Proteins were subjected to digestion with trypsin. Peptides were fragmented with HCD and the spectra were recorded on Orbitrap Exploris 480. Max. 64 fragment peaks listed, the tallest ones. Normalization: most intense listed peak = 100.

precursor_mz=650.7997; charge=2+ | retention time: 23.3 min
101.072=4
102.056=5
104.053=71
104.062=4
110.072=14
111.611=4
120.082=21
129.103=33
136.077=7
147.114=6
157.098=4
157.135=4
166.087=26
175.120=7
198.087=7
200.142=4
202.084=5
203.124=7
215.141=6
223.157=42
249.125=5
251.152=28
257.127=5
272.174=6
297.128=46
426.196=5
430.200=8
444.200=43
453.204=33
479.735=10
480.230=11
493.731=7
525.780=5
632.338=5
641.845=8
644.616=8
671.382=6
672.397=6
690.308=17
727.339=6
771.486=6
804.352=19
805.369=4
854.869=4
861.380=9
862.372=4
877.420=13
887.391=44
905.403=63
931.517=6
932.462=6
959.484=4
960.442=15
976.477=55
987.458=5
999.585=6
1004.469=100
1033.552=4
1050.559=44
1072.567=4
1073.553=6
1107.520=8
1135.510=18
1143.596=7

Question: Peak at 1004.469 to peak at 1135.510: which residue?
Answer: The gap equals 131.041 and corresponds to methionine (M), which has a residue mass of 131.040.

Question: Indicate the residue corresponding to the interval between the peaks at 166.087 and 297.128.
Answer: With a residue mass of 131.040, methionine (M) matches the gap of 131.041.

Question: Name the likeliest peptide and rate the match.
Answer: SRETSENTVMF
Confidence in the match: 0.99

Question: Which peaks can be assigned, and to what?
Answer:
ion	m/z
y1	166.09
y2	297.13
b6	690.31
b7	804.35
b8	905.40
b8++	453.20
b9	1004.47
b10	1135.51
b8-H2O	887.39
b8-H2O++	444.20
b9-H2O++	493.73
a9	976.48
a10	1107.52
E immonium	102.06
M immonium	104.05
F immonium	120.08